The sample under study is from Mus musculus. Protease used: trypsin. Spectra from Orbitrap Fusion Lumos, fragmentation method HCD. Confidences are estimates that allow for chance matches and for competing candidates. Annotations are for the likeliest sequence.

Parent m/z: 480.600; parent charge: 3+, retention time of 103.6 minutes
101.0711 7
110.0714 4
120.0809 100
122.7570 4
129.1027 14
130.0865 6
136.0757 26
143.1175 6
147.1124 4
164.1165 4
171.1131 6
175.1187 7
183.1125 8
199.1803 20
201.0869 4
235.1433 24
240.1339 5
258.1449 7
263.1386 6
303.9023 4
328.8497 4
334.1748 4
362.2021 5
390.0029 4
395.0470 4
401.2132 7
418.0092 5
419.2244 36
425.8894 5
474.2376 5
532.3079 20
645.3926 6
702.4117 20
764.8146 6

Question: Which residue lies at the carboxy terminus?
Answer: Lysine, written K.

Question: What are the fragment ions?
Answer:
147.1124 → y1+
362.2021 → y3+
419.2244 → y4+
532.3079 → y5+
645.3926 → y6+
702.4117 → y7+
263.1386 → b2+
334.1748 → b3+
129.1027 → y1-H2O+
130.0865 → y1-NH3+
258.1449 → y2-NH3+
401.2132 → y4-H2O+
474.2376 → b5-H2O+
235.1433 → a2+
143.1175 → VA-CO internal
171.1131 → VA internal
101.0711 → imm. Q
120.0809 → imm. F
136.0757 → imm. Y

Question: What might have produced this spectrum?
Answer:
1. YVASAVFGLIGSQK (confidence 99%)

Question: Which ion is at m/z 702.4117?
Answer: m/z: 702.4117 | Ion: y7+ | Description: the last 7 residues (GLIGSQK), charge 1+